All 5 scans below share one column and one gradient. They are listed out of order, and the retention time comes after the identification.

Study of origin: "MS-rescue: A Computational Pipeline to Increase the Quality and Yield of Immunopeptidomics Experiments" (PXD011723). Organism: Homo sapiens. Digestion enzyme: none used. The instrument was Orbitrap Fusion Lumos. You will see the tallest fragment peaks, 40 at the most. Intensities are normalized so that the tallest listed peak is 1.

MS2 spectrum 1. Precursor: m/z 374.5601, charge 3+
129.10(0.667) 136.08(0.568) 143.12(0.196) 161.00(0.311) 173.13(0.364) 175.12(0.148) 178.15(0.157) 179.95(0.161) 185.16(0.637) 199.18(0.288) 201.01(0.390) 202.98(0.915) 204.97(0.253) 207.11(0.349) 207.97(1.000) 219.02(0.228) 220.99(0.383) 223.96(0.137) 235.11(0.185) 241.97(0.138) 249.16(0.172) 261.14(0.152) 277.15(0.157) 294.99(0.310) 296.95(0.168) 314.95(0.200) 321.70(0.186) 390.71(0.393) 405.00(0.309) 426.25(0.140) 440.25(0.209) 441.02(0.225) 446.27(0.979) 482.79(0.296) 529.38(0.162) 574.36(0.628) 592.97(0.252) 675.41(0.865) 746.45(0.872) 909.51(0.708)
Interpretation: VIYATKGITR
Match confidence: 99%
Explained peaks: 175.12 -> y_1; 446.27 -> y_4; 574.36 -> y_5; 675.41 -> y_6; 746.45 -> y_7; 909.51 -> y_8; 185.16 -> a_2; 136.08 -> immonium Y
Elution time: 35.8 minutes

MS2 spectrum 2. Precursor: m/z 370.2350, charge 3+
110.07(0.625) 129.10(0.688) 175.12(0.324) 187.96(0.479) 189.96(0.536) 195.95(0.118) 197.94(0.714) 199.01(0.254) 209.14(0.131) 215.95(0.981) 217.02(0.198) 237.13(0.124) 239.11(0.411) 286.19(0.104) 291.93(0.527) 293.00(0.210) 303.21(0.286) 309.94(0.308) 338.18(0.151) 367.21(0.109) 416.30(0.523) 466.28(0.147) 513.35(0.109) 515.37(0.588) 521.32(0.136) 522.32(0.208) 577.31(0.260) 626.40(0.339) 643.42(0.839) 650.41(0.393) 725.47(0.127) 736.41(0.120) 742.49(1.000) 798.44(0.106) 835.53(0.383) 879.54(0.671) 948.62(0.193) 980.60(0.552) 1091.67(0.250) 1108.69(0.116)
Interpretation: KTHVQVIKR
Match confidence: 99%
Explained peaks: 175.12 -> y_1; 303.21 -> y_2; 416.30 -> y_3; 515.37 -> y_4; 643.42 -> y_5; 742.49 -> y_6; 980.60 -> y_8; 367.21 -> b_3; 466.28 -> b_4; 286.19 -> y_2-NH3; 626.40 -> y_5-NH3; 725.47 -> y_6-NH3; 577.31 -> b_5-NH3; 1108.69 -> prec; 209.14 -> internal HV-CO; 237.13 -> internal HV; 239.11 -> internal TH; 338.18 -> internal THV; 110.07 -> immonium H
Elution time: 22.4 minutes

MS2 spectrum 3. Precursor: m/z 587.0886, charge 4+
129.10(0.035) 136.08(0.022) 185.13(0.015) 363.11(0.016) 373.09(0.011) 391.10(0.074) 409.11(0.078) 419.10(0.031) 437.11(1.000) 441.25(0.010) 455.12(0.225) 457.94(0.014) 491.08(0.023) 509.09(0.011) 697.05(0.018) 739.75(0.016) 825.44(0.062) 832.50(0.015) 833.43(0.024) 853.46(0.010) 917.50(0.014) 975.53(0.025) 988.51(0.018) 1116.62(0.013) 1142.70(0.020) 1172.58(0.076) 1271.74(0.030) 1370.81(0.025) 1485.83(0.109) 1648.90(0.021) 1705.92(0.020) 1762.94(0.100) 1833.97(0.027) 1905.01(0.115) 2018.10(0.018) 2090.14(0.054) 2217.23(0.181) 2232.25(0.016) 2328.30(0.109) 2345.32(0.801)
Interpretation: KKALAAGGYDVEKNNSRIKLGL
Match confidence: 99%
Explained peaks: 1142.70 -> y_10; 1271.74 -> y_11; 1370.81 -> y_12; 1485.83 -> y_13; 1648.90 -> y_14; 1705.92 -> y_15; 853.46 -> y_15^2+; 1762.94 -> y_16; 1833.97 -> y_17; 917.50 -> y_17^2+; 1905.01 -> y_18; 2018.10 -> y_19; 697.05 -> y_20^3+; 2217.23 -> y_21; 739.75 -> y_21^3+; 129.10 -> b_2^2+; 975.53 -> b_10; 2345.32 -> prec; 136.08 -> immonium Y
Elution time: 45.8 minutes

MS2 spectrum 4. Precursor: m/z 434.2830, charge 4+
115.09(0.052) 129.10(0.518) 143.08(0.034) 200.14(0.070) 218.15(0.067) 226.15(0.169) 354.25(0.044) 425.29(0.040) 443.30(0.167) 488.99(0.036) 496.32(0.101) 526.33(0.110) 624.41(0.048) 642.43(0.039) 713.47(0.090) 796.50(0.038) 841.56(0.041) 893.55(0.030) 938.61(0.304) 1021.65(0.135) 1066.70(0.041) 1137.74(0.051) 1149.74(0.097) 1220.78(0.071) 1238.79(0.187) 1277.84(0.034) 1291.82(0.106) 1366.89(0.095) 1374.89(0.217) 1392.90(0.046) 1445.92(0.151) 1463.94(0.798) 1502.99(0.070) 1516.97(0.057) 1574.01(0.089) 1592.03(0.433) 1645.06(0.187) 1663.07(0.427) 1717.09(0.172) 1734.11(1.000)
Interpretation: AAKPKTAKPKAAKPKKA
Match confidence: 99%
Explained peaks: 218.15 -> y_2; 443.30 -> y_4; 642.43 -> y_6; 713.47 -> y_7; 841.56 -> y_8; 938.61 -> y_9; 1066.70 -> y_10; 1137.74 -> y_11; 1238.79 -> y_12; 1366.89 -> y_13; 1463.94 -> y_14; 1592.03 -> y_15; 1663.07 -> y_16; 143.08 -> b_2; 496.32 -> b_5; 796.50 -> b_8; 893.55 -> b_9; 1021.65 -> b_10; 1291.82 -> b_13; 1516.97 -> b_15; 1645.06 -> b_16; 200.14 -> y_2-H2O; 425.29 -> y_4-H2O; 1220.78 -> y_12-H2O; 1445.92 -> y_14-H2O; 1574.01 -> y_15-H2O; 115.09 -> a_2; 1734.11 -> prec; 226.15 -> internal KP; 354.25 -> internal KPK; 526.33 -> internal PKTAK
Elution time: 20.2 minutes

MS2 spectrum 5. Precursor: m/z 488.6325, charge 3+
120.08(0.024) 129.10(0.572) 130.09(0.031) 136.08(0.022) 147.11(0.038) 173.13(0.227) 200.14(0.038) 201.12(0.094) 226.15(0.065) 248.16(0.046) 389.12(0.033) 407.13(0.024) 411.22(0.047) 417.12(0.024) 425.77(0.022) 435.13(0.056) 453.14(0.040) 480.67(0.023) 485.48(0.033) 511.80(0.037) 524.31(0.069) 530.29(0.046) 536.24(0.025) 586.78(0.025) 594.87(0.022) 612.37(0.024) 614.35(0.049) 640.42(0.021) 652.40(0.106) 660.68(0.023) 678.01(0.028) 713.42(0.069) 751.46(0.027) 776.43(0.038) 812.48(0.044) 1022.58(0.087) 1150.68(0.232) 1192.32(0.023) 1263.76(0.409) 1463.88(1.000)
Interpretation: SLLKGDVVKIYTK
Match confidence: 99%
Explained peaks: 147.11 -> y_1; 248.16 -> y_2; 411.22 -> y_3; 524.31 -> y_4; 652.40 -> y_5; 751.46 -> y_6; 425.77 -> y_7^2+; 1022.58 -> y_9; 511.80 -> y_9^2+; 1150.68 -> y_10; 1263.76 -> y_11; 201.12 -> b_2; 614.35 -> b_6; 713.42 -> b_7; 812.48 -> b_8; 129.10 -> y_1-H2O; 130.09 -> y_1-NH3; 173.13 -> a_2; 1463.88 -> prec; 136.08 -> immonium Y
Elution time: 50.4 minutes